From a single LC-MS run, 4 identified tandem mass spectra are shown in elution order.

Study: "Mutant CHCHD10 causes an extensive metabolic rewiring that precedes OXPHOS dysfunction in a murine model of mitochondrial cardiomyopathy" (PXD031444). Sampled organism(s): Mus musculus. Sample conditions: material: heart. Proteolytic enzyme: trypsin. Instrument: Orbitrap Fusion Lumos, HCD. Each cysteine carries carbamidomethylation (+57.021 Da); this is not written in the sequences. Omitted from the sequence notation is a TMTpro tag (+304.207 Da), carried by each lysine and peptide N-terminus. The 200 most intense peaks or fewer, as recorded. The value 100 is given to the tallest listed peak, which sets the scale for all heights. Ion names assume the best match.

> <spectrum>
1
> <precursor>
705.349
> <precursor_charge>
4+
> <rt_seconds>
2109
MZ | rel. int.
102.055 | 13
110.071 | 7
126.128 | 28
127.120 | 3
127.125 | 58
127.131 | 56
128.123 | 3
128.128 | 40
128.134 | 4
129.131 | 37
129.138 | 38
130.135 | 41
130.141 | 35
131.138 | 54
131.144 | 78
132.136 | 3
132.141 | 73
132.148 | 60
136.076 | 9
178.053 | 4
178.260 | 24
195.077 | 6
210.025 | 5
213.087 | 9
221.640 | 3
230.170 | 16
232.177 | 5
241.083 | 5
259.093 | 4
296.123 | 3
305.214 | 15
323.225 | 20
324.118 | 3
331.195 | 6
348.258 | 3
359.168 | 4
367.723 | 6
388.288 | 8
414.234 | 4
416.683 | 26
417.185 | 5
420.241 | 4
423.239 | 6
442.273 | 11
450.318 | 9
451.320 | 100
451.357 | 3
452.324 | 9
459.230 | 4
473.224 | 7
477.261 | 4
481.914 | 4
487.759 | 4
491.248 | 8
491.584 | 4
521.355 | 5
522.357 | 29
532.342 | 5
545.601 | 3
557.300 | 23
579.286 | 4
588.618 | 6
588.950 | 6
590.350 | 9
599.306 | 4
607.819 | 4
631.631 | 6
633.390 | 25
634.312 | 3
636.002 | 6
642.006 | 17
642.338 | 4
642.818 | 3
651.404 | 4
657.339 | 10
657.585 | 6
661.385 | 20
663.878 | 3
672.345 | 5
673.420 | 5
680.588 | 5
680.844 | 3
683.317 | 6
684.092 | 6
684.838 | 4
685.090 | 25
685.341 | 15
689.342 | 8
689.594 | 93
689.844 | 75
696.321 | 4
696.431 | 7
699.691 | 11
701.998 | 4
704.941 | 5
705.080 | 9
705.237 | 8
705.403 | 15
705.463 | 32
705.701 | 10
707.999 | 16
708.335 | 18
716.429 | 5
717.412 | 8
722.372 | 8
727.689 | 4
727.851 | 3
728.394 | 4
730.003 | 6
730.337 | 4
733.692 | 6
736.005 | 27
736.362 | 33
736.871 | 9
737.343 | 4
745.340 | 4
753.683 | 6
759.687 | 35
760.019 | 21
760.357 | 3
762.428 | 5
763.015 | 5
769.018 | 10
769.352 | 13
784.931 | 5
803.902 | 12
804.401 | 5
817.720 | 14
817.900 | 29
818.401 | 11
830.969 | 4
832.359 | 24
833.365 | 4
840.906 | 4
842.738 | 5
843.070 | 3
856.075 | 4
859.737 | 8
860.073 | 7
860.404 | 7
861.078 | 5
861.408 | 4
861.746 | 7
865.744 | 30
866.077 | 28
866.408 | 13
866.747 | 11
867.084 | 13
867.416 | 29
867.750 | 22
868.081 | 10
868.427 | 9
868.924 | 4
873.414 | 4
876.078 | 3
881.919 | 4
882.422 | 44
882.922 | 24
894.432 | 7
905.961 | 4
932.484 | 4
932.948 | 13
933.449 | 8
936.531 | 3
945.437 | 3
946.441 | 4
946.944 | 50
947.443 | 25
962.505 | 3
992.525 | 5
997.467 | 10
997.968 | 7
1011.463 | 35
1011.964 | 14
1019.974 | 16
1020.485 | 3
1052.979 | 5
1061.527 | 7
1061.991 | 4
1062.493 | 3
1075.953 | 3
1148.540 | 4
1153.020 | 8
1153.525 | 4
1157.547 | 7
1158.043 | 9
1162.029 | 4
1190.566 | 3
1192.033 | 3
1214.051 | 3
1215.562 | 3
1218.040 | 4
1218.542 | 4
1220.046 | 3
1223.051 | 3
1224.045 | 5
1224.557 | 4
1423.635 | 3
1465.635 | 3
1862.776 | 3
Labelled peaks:
- 451.320: y1
- 442.273: b1
- 221.640: b1^2
- 557.300: b2
- 359.168: b3^2
- 832.359: b4
- 416.683: b4^2
- 945.437: b5
- 473.224: b5^2
- 607.819: b7^2
- 672.345: b8^2
- 736.362: b9^2
- 491.248: b9^3
- 817.900: b10^2
- 545.601: b10^3
- 882.422: b11^2
- 588.618: b11^3
- 946.944: b12^2
- 631.631: b12^3
- 1011.463: b13^2
- 599.306: b7-17^2
- 727.851: b9-17^2
- 873.414: b11-18^2
- 689.342: a3
- 102.055: imm(E)
- 110.071: imm(H)
- 136.076: imm(Y)
- 305.214: whole tag
- 126.128: tag reporter
- 127.120: tag reporter
- 127.125: tag reporter
- 127.131: tag reporter
- 128.123: tag reporter
- 128.128: tag reporter
- 128.134: tag reporter
- 129.131: tag reporter
- 129.138: tag reporter
- 130.135: tag reporter
- 130.141: tag reporter
- 131.138: tag reporter
- 131.144: tag reporter
- 132.136: tag reporter
- 132.141: tag reporter
- 132.148: tag reporter
- 417.185: b4^2 13C
- 452.324: y1 13C
- 491.584: b9^3 13C
- 588.950: b11^3 13C
- 818.401: b10^2 13C
- 833.365: b4 13C
- 882.922: b11^2 13C
- 946.441: b5 13C
- 947.443: b12^2 13C
- 1011.964: b13^2 13C
First choice: HDCDLLREQYEEEQESK via the M+2 peak
Estimated confidence: near certain, 98%
Mods: only the fixed ones; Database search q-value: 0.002

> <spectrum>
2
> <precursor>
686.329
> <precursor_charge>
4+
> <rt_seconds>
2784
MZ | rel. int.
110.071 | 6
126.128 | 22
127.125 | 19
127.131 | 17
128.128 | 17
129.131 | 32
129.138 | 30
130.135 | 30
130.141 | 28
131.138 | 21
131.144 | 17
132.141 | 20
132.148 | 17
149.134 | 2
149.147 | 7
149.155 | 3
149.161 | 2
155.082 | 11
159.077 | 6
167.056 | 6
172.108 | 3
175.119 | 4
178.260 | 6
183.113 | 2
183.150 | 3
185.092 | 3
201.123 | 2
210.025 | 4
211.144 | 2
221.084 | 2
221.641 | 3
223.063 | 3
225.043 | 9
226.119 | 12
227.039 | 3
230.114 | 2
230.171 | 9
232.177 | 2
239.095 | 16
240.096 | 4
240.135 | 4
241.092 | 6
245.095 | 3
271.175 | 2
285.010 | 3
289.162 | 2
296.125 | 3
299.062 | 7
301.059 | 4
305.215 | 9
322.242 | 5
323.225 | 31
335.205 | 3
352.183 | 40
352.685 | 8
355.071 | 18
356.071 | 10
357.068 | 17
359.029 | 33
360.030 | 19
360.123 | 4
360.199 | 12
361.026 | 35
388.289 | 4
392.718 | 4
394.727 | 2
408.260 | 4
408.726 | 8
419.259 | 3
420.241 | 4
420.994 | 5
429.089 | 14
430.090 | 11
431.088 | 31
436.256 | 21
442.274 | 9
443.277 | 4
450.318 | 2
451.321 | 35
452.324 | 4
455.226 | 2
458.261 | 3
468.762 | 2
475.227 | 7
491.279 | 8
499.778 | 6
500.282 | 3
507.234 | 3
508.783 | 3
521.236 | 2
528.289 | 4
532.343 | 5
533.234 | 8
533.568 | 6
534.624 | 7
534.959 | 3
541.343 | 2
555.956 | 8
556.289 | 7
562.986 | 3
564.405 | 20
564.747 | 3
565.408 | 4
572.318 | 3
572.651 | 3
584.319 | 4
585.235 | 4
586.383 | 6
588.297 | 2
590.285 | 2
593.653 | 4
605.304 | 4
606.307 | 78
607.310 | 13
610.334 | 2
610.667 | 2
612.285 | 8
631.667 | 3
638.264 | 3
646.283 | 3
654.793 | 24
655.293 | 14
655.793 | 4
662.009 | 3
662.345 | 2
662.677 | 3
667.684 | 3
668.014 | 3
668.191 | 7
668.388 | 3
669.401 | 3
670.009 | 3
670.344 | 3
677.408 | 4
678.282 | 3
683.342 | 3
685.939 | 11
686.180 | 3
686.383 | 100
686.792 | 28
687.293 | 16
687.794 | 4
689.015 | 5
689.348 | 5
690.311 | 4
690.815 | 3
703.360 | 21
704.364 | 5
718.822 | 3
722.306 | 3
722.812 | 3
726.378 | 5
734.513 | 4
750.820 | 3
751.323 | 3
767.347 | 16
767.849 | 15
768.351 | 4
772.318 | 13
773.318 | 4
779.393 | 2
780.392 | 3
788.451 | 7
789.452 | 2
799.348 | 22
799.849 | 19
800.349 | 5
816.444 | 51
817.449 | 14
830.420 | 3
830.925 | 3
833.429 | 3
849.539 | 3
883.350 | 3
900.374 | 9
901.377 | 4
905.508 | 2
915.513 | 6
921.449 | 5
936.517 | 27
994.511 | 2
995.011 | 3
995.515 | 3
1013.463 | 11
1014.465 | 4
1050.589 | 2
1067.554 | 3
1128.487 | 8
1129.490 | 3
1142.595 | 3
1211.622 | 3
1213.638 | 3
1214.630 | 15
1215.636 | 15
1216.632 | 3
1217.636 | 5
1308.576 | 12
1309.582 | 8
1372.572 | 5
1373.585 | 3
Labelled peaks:
- 175.119: y1
- 289.162: y2
- 360.199: y3
- 475.227: y4
- 612.285: y5
- 772.318: y6
- 900.374: y7
- 1013.463: y8
- 507.234: y8^2
- 1128.487: y9
- 564.747: y9^2
- 638.264: y10^2
- 1372.572: y11
- 722.306: y12^2
- 750.820: y13^2
- 799.348: y14^2
- 533.234: y14^3
- 420.241: b1
- 491.279: b2
- 606.307: b3
- 703.360: b4
- 816.444: b5
- 915.513: b6
- 883.350: y7-17
- 1308.576: y11-64
- 678.282: y11-17^2
- 690.311: y12-64^2
- 718.822: y13-64^2
- 767.347: y14-64^2
- 588.297: b3-18
- 788.451: a5
- 226.119: int GAP
- 230.114: int TGA
- 360.123: int PM(ox)D
- 585.235: int PGAPM(ox)D
- 110.071: imm(H)
- 305.215: whole tag
- 126.128: tag reporter
- 127.125: tag reporter
- 127.131: tag reporter
- 128.128: tag reporter
- 129.131: tag reporter
- 129.138: tag reporter
- 130.135: tag reporter
- 130.141: tag reporter
- 131.138: tag reporter
- 131.144: tag reporter
- 132.141: tag reporter
- 132.148: tag reporter
- 533.568: y14^3 13C
- 607.310: b3 13C
- 690.815: y12-64^2 13C
- 704.364: b4 13C
- 722.812: y12^2 13C
- 751.323: y13^2 13C
- 767.849: y14-64^2 13C
- 768.351: y14-64^2 13C2
- 773.318: y6 13C
- 789.452: a5 13C
- 799.849: y14^2 13C
- 800.349: y14^2 13C2
- 817.449: b5 13C
- 901.377: y7 13C
- 1014.465: y8 13C
- 1129.490: y9 13C
- 1309.582: y11-64 13C
- 1373.585: y11 13C
First choice: DADPLVTGAPGAPM(ox)DLQCHDANR via the M+1 peak
Estimated confidence: near certain, 98%
Mods: oxidation on M14; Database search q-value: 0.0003

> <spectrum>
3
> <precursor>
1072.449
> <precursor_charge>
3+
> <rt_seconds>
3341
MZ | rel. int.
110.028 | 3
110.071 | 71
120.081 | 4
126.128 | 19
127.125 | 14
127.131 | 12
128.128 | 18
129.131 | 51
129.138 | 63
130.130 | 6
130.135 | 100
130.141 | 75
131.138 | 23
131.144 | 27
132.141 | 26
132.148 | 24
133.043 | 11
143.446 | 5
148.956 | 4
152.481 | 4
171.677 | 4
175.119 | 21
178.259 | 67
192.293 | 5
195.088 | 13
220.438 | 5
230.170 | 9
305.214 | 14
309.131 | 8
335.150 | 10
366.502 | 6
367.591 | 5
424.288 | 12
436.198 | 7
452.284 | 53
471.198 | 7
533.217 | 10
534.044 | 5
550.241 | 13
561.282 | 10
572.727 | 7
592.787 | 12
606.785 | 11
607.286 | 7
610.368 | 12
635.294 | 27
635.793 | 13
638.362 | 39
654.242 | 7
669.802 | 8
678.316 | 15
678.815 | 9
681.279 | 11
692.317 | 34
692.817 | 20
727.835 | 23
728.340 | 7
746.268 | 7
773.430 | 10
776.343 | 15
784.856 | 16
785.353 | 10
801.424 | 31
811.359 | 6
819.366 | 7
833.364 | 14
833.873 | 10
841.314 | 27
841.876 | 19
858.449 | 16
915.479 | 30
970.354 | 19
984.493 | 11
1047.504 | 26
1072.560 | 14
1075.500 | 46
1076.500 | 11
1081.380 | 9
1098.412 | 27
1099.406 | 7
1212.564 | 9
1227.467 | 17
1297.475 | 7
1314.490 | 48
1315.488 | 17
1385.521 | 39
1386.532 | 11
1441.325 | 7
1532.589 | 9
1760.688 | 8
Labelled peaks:
- 175.119: y1
- 335.150: y2
- 436.198: y3
- 550.241: y4
- 681.279: y5
- 841.314: y6
- 970.354: y7
- 1098.412: y8
- 1227.467: y9
- 1314.490: y10
- 1385.521: y11
- 1532.589: y12
- 1760.688: y14
- 452.284: b1
- 638.362: b2
- 801.424: b3
- 858.449: b4
- 915.479: b5
- 1075.500: b6
- 1212.564: b7
- 606.785: b7^2
- 635.294: b8^2
- 692.317: b9^2
- 727.835: b10^2
- 784.856: b11^2
- 841.876: b12^2
- 533.217: y4-17
- 1081.380: y8-17
- 1297.475: y10-17
- 776.343: b11-17^2
- 833.364: b12-17^2
- 424.288: a1
- 610.368: a2
- 773.430: a3
- 1047.504: a6
- 195.088: int HG
- 309.131: int HGN
- 110.071: imm(H)
- 120.081: imm(F)
- 133.043: imm(C(cam))
- 305.214: whole tag
- 126.128: tag reporter
- 127.125: tag reporter
- 127.131: tag reporter
- 128.128: tag reporter
- 129.131: tag reporter
- 129.138: tag reporter
- 130.130: tag reporter
- 130.135: tag reporter
- 130.141: tag reporter
- 131.138: tag reporter
- 131.144: tag reporter
- 132.141: tag reporter
- 132.148: tag reporter
- 607.286: b7^2 13C
- 635.793: b8^2 13C
- 692.817: b9^2 13C
- 728.340: b10^2 13C
- 785.353: b11^2 13C
- 833.873: b12-17^2 13C
- 1076.500: b6 13C
- 1099.406: y8 13C
- 1315.488: y10 13C
- 1386.532: y11 13C
First choice: FWYGGCHGNANNFASEQECMNTCR via the M+1 peak
Estimated confidence: near certain, 99%
Mods: only the fixed ones; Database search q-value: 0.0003

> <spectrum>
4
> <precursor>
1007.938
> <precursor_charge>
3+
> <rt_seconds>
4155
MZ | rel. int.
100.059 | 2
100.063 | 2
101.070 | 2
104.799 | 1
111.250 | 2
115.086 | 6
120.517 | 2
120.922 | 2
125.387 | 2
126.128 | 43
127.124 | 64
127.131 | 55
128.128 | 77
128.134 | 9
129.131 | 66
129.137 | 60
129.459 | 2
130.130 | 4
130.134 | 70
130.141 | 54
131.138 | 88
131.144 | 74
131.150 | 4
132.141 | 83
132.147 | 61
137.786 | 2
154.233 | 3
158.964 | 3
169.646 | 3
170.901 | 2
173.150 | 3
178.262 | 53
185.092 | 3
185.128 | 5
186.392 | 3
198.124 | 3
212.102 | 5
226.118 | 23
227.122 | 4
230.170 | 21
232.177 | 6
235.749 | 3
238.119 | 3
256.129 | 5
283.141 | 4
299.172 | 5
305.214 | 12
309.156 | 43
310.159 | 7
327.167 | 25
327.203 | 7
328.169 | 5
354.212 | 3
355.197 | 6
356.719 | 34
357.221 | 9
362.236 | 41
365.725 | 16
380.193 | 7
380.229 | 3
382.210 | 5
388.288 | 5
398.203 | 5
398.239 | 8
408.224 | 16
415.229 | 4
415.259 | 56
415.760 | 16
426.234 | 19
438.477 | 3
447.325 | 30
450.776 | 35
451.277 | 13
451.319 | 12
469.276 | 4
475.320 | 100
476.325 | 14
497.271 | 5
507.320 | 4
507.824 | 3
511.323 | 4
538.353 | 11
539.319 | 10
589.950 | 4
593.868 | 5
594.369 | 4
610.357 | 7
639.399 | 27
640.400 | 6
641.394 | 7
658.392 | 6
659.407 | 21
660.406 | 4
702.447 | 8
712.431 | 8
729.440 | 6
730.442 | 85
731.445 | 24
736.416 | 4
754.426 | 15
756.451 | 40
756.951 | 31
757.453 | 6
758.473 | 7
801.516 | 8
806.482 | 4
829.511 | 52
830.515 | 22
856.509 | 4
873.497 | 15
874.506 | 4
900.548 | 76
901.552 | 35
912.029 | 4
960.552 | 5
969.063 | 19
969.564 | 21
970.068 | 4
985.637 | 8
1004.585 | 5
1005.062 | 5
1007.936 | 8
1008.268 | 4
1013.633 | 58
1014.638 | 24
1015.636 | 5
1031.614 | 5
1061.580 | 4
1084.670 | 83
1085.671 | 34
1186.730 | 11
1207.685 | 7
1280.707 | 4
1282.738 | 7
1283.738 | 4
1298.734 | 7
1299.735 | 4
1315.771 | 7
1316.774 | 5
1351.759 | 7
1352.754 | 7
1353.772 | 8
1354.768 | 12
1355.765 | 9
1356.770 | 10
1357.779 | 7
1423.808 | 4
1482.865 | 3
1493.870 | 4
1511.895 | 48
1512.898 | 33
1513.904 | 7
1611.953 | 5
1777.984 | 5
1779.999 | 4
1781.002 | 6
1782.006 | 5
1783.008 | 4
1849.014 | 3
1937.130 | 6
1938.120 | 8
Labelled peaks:
- 451.319: y1
- 538.353: y2
- 639.399: y3
- 754.426: y4
- 1186.730: y5
- 593.868: y5^2
- 1315.771: y6
- 658.392: y6^2
- 1511.895: y8
- 756.451: y8^2
- 856.509: y10^2
- 1937.130: y12
- 969.063: y12^2
- 1004.585: y13^2
- 362.236: b1
- 475.320: b2
- 659.407: b4
- 730.442: b5
- 829.511: b6
- 900.548: b7
- 1013.633: b8
- 1084.670: b9
- 736.416: y4-18
- 1493.870: y8-18
- 912.029: y11-17^2
- 960.552: y12-17^2
- 641.394: b4-18
- 712.431: b5-18
- 447.325: a2
- 702.447: a5
- 801.516: a6
- 985.637: a8
- 185.092: int PS
- 185.128: int AL
- 198.124: int PQ-28
- 226.118: int PQ
- 238.119: int PSA-18
- 256.129: int PSA
- 309.156: int PQT-18
- 327.167: int PQT
- 355.197: int PSAV
- 398.203: int APQT
- 426.234: int PQTV
- 539.319: int PSAVAL
- 758.473: int PVEK
- 873.497: int PVEKD
- 101.070: imm(Q)
- 305.214: whole tag
- 126.128: tag reporter
- 127.124: tag reporter
- 127.131: tag reporter
- 128.128: tag reporter
- 128.134: tag reporter
- 129.131: tag reporter
- 129.137: tag reporter
- 130.130: tag reporter
- 130.134: tag reporter
- 130.141: tag reporter
- 131.138: tag reporter
- 131.144: tag reporter
- 131.150: tag reporter
- 132.141: tag reporter
- 132.147: tag reporter
- 227.122: int PQ 13C
- 310.159: int PQT-18 13C
- 328.169: int PQT 13C
- 476.325: b2 13C
- 594.369: y5^2 13C
- 640.400: y3 13C
- 660.406: b4 13C
- 731.445: b5 13C
- 756.951: y8^2 13C
- 757.453: y8^2 13C2
- 830.515: b6 13C
- 874.506: int PVEKD 13C
- 901.552: b7 13C
- 969.564: y12^2 13C
- 970.068: y12^2 13C2
- 1014.638: b8 13C
- 1015.636: b8 13C2
- 1085.671: b9 13C
- 1316.774: y6 13C
- 1512.898: y8 13C
- 1513.904: y8 13C2
- 1938.120: y12 13C
First choice: GLPSAVALAPQTVPVEKDTSK via the M+1 peak
Estimated confidence: near certain, 99%
Mods: only the fixed ones; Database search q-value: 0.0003